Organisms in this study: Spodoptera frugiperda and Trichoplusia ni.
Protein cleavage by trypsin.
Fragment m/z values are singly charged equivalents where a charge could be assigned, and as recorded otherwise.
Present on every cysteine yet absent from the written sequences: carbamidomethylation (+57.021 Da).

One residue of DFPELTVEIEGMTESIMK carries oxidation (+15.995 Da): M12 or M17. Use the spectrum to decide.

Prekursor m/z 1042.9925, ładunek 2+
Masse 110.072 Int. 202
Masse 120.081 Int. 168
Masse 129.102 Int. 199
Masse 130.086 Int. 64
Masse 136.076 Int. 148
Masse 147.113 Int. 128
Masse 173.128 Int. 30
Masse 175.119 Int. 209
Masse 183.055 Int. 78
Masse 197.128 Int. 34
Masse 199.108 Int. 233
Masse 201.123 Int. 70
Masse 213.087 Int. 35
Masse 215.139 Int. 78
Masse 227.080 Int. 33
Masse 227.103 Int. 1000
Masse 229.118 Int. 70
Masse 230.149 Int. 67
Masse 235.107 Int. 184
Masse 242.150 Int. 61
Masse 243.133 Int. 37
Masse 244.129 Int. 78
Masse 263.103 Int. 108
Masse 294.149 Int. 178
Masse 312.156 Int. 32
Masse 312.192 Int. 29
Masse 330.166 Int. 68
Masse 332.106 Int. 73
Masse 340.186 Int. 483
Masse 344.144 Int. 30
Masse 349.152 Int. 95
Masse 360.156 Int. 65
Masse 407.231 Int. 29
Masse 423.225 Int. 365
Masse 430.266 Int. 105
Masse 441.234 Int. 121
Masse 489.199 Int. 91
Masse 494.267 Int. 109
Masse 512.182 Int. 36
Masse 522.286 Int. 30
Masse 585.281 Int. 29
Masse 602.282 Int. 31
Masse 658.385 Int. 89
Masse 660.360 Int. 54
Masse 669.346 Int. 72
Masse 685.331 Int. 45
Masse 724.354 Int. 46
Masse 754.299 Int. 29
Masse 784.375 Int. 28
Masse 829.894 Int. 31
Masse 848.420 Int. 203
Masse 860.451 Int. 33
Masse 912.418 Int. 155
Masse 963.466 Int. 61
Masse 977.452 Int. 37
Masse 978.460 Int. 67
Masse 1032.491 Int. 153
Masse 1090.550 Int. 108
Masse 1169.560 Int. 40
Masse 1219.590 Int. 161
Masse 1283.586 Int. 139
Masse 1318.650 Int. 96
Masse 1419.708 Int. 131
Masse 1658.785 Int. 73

The assignment to M17 agrees with y2 at 294.149, y4 at 494.267 and y6 at 724.354, while the assignment to M12 does not. The position is M17, as in DFPELTVEIEGMTESIM(ox)K.

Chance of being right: 0.99
Fragment annotation: 340.19 is int(PEL); 848.42 is y8-64; 129.10 is y1-18; 235.11 is a2; 294.15 is y2; 120.08 is F immonium; 1219.59 is y11-64; 912.42 is y8; 1283.59 is y11; 1419.71 is y13-64; 147.11 is y1; 441.23 is int(PELT); 494.27 is y4; 1090.55 is y10-64; 263.10 is b2; 430.27 is y4-64; 1318.65 is y12-64; 489.20 is b4; 669.35 is int(PELTVE); 330.17 is int(TVE); 230.15 is y2-64; 360.16 is b3; 130.09 is y1-17; 660.36 is y6-64; 724.35 is y6; 312.16 is int(TVE-18); 602.28 is b5; 407.23 is y3